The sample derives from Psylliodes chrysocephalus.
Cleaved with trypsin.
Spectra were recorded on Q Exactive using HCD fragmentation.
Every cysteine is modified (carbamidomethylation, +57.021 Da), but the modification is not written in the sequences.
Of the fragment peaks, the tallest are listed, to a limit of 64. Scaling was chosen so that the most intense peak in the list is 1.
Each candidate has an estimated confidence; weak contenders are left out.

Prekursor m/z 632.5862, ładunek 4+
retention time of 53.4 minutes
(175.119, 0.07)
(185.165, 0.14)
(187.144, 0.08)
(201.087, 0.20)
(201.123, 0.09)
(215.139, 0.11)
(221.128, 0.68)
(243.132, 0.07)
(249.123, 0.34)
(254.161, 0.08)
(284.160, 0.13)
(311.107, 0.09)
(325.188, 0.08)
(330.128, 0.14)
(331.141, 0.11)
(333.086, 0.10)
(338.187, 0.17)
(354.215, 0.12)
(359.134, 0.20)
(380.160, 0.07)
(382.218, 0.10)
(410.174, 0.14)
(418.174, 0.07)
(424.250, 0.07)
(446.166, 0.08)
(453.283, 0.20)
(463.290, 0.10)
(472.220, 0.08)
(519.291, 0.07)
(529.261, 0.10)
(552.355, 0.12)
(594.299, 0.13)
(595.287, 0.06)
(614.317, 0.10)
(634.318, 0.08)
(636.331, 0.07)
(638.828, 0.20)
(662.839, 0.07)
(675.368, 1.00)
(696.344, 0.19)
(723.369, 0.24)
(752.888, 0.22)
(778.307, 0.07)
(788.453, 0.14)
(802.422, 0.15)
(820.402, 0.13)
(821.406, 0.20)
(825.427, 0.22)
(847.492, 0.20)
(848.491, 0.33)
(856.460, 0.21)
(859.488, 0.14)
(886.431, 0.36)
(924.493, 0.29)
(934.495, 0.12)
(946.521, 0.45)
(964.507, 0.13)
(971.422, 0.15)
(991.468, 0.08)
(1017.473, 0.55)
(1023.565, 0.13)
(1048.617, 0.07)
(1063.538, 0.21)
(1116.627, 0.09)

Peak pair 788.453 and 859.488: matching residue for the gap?
The residue mass of alanine (A) is 71.037, which matches the gap of 71.035.

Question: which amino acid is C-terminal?
K, lysine.

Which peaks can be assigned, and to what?
463.29 -> y_4; 675.37 -> y_6; 338.19 -> y_6++; 788.45 -> y_7; 859.49 -> y_8; 946.52 -> y_9; 1116.63 -> y_11; 638.83 -> y_12++; 696.34 -> y_13++; 752.89 -> y_14++; 802.42 -> y_15++; 964.51 -> y_19++; 359.13 -> b_3; 472.22 -> b_4; 825.43 -> b_8; 924.49 -> b_9; 1023.57 -> b_10; 331.14 -> a_3; 325.19 -> int(PGAV); 333.09 -> int(DCG); 354.22 -> int(KPGA); 418.17 -> int(CGIS); 529.26 -> int(PDSTK)

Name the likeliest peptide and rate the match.
GDWIKPGAVVIDCGISAIPDSTKK (prob. 99%)
Probably mixed in: TFMYSLNDFK/2 at m/z 633.30, with 249.12 -> b_2; 636.33 -> y_5; 723.37 -> y_6; 886.43 -> y_7; 1017.47 -> y_8